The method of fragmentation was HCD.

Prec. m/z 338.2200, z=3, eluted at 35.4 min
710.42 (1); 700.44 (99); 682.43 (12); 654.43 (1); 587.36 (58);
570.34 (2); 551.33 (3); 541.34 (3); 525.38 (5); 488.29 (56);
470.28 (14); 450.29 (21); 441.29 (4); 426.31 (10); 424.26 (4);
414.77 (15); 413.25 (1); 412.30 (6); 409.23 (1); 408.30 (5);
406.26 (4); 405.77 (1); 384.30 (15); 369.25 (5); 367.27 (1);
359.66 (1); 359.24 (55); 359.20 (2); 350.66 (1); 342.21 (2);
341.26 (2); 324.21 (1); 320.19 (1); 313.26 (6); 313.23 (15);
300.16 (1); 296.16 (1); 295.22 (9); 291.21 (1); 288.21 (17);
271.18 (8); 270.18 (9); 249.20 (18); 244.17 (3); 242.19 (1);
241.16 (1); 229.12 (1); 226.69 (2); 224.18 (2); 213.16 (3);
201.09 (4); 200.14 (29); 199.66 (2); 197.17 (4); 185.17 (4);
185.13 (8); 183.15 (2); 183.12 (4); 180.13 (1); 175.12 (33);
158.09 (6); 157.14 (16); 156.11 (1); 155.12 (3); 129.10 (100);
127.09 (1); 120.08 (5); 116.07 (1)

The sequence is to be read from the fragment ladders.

Precursor (3+) at m/z 338.2200: neutral mass 1011.638 Da.

Stepping through the y ions from the C-terminus, beginning from water plus a proton (19.018):
y1 175.12: +156.10 = R
y2 288.21: +113.09 = L/I
y3 359.24: +71.03 = A
y4 488.29: +129.05 = E
y5 587.36: +99.07 = V
y6 700.44: +113.08 = L/I
Between the last y ion and the whole peptide (MH+): 312.21 = perhaps R + R

b series (read from the N-terminus; start 1.007, a proton):
b2 185.13: +184.12 = a gap, perhaps A + L/I
b3 313.23: +128.10 = K
b4 426.31: +113.08 = L/I
b5 525.38: +99.07 = V
b6 654.43: +129.05 = E
MH+ less water exceeds the last b ion by 340.20, corresponding to a gap that this step does not resolve

These steps get as far as <gap 184.12>KLVEALR, leaving the gaps open. Each L may be isoleucine.

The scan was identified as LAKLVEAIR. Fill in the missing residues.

The gap of 184.12 is LA, calculated 184.121.
Its calculated mass is 1011.644 Da, and the precursor gives 1011.638.

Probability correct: 90%
Interpreted peaks:
157.14 → a2
158.09 → y1-NH3
175.12 → y1
180.13 → y3++
185.13 → b2
185.17 → internal LV-CO
200.14 → internal AK
201.09 → internal EA
213.16 → internal LV
229.12 → internal VE
242.19 → internal KL
271.18 → y2-NH3
288.21 → y2
295.22 → b3-H2O
300.16 → internal VEA
313.23 → b3
341.26 → internal KLV
359.24 → y3
405.77 → y7-H2O++
406.26 → y7-NH3++
408.30 → b4-H2O
412.30 → internal AKLV
413.25 → internal LVEA
414.77 → y7++
426.31 → b4
441.29 → y8-H2O++
450.29 → y8++
470.28 → y4-H2O
488.29 → y4
525.38 → b5
587.36 → y5
654.43 → b6
682.43 → y6-H2O
700.44 → y6